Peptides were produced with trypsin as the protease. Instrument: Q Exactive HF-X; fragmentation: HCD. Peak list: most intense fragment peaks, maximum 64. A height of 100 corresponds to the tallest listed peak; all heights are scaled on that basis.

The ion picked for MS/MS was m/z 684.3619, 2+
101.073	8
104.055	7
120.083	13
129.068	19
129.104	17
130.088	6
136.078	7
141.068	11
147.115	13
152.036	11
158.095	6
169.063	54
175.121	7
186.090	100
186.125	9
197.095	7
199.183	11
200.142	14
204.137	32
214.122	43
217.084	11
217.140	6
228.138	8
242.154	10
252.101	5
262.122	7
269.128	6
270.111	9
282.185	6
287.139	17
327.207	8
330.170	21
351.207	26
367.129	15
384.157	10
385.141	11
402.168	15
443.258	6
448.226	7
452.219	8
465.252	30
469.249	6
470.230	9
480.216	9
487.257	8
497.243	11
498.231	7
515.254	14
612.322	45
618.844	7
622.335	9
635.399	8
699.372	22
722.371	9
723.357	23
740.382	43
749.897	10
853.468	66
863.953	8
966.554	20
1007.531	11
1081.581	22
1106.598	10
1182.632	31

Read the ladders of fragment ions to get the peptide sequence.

The precursor, m/z 684.3619 with charge state 2+, has neutral mass 1366.709 Da.

From the C-terminus, the y series, with water plus one proton (19.018) as its origin:
y1 147.115: +128.097 = K
y2 204.137: +57.022 = G
y3 351.207: +147.070 = F
y4 465.252: +114.045 = N
y5 612.322: +147.070 = F
y6 740.382: +128.060 = Q
y7 853.468: +113.086 = L/I
y8 966.554: +113.086 = L/I
y9 1081.581: +115.027 = D
y10 1182.632: +101.051 = T
Remainder from the last y ion to MH+: 185.08 = perhaps A + N, or G + Q (order unknown)

Reading the b ions from the N-terminus, with a proton (1.007) as the start:
b2 186.090: +185.083 = perhaps A + N, or G + Q (order unknown)
b3 287.139: +101.049 = T
b4 402.168: +115.029 = D
b5 515.254: +113.086 = L/I

Putting the steps together: {185.083}TDLLQFNFGK. This is not a full sequence. Each L may be isoleucine.

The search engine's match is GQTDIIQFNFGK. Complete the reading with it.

GQ weighs 185.080, for the gap of 185.083.
The peptide's calculated mass is 1366.688 Da.

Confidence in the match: 0.99
Fragment annotation: 186.090 b2, 853.468 y7, 169.063 b2-NH3, 612.322 y5, 740.382 y6, 204.137 y2, 1182.632 y10, 465.252 y4, 351.207 y3, 723.357 y6-NH3, 1081.581 y9, 330.170 internal TDI, 966.554 y8, 287.139 b3, 129.104 y1-H2O, 402.168 b4, 515.254 b5, 147.115 y1, 120.083 imm(F), 497.243 b5-H2O, 217.084 internal TD, 385.141 b4-NH3, 384.157 b4-H2O, 242.154 internal IQ, 270.111 b3-NH3, 186.125 y2-H2O, 101.073 imm(Q), 487.257 a5, 262.122 internal FN, 498.231 b5-NH3, 448.226 y4-NH3, 158.095 a2, 130.088 y1-NH3, 443.258 internal TDII, 269.128 b3-H2O